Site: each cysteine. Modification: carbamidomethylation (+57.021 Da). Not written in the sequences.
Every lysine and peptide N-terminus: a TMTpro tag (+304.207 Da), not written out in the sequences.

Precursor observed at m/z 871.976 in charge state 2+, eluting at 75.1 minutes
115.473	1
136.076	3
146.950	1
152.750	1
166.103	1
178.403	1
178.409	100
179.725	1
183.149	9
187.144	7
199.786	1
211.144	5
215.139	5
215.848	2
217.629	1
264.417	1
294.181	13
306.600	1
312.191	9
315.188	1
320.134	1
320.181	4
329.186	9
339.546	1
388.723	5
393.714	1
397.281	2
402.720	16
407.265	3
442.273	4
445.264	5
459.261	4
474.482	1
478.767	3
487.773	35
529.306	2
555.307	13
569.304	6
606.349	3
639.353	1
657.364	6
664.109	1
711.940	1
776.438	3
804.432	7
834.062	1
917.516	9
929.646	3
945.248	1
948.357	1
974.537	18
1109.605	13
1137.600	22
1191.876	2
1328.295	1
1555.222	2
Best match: HSQFIGYPITLY (50%); or HSQFLGYPITLY (50%)
These differ only by I and L, which have the same mass.
Peak assignments (best match):
136.076  imm Y
294.181  internal PIT-H2O
312.191  internal PIT
442.273  b1
478.767  b6-H2O 2+
487.773  b6 2+
529.306  b2
569.304  b7 2+
606.349  y5
639.353  b3-H2O
657.364  b3
776.438  a4
804.432  b4
917.516  b5
974.537  b6
1109.605  a7
1137.600  b7

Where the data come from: The sample derives from Homo sapiens. The sample: strain: HCT116; material: cell lysate; extract: soluble fraction after 48-58 °C heat gradient; multiplexed treatments: water control, O-acetyl-ADP-ribose, ADP-ribose, nicotinamide, NAD, AMP (1 mM each). The digest was prepared with trypsin. Fragment spectra were generated by HCD and measured on Orbitrap Fusion Lumos.